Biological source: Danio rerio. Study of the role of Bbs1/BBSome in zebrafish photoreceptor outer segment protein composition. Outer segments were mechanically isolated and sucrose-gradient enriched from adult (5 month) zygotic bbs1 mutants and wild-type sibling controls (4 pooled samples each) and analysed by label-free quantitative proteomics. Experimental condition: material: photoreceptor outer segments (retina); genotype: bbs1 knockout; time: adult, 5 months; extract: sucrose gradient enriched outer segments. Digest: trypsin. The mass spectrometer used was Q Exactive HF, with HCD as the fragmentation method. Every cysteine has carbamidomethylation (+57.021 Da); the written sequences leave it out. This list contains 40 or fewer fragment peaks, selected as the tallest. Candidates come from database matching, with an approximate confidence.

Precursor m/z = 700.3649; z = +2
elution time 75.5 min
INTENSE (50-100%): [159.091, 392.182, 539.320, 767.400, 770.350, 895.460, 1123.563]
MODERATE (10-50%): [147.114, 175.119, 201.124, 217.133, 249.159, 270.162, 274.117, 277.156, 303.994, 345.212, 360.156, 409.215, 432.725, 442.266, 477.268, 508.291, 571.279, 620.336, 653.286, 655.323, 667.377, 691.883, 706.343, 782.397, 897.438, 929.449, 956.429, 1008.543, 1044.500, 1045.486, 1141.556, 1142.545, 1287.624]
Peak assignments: 392.182 (b_3), 895.460 (y_8), 767.400 (y_7), 1123.563 (y_10), 249.159 (a_2), 620.336 (y_6), 277.156 (b_2), 1008.543 (y_9), 175.119 (y_1)
ID: LYDIQFSSSALR
Match confidence: confident, 99%
Also possible: -
PTMs: none
Theoretical neutral mass: 1398.7143 Da
Precursor mass error: +0.7 ppm
Bonds covered: 6 of 11
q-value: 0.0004
From protein: Galectin-3-binding protein B (lgals3bpb, Q6NY73)
Position in protein: 368-379
Taxon: Danio rerio
Neutral mass: 1398.715 Da
Probably co-isolated: HGITVM(ox)DWPFDDGAPPPTK [z=3] - 147.114 (y_1), 345.212 (y_3), 442.266 (y_4), 539.320 (y_5), 655.323 (b_6), 667.377 (y_7), 770.350 (b_7), 956.429 (b_8), 1044.500 (y_10), 1141.556 (y_11)